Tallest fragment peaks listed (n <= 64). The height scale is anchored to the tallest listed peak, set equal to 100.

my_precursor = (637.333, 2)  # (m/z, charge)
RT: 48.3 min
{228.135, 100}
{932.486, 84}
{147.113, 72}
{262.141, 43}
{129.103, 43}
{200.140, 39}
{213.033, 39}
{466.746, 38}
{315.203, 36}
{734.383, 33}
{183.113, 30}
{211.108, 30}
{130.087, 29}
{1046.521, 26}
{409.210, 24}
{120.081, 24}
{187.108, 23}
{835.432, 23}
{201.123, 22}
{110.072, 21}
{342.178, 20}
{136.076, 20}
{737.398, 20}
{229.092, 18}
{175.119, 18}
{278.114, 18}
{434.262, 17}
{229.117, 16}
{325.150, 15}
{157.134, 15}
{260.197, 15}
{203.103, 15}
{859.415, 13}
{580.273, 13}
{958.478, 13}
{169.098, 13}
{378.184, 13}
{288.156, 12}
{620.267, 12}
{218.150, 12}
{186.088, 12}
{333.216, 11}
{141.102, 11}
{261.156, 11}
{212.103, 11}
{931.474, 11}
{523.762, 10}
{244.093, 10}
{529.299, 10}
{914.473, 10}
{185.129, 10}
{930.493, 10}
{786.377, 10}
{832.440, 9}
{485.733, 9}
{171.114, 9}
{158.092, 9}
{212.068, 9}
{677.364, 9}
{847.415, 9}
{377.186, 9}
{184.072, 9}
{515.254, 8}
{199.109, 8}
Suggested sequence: LNNPTGGWTK[Carboxymethyl]K
Confidence: moderate, 75%
Annotation: 228.135 -> b(2) | 932.486 -> y(8) | 147.113 -> y(1) | 129.103 -> y(1)-H2O | 200.140 -> a(2) | 466.746 -> y(8)^2+ | 315.203 -> y(2)-H2O | 734.383 -> y(6) | 211.108 -> b(2)-NH3 | 130.087 -> y(1)-NH3 | 1046.521 -> y(9) | 409.210 -> y(7)-H2O^2+ | 835.432 -> y(7) | 342.178 -> b(3) | 229.092 -> internal-NN | 434.262 -> y(3) | 325.150 -> b(3)-NH3 | 580.273 -> b(6)-NH3 | 288.156 -> internal-TK[Carboxymethyl] | 333.216 -> y(2) | 212.103 -> internal-NP | 523.762 -> y(9)^2+ | 914.473 -> y(8)-H2O | 171.114 -> internal-PT-CO | 677.364 -> y(5) | 515.254 -> y(9)-NH3^2+ | 199.109 -> internal-PT

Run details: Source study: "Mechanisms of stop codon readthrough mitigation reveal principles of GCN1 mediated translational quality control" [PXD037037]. Species in the dataset: Caenorhabditis elegans and Homo sapiens. Proteins were cut into peptides with trypsin. MS/MS on Q Exactive HF, fragmentation by HCD.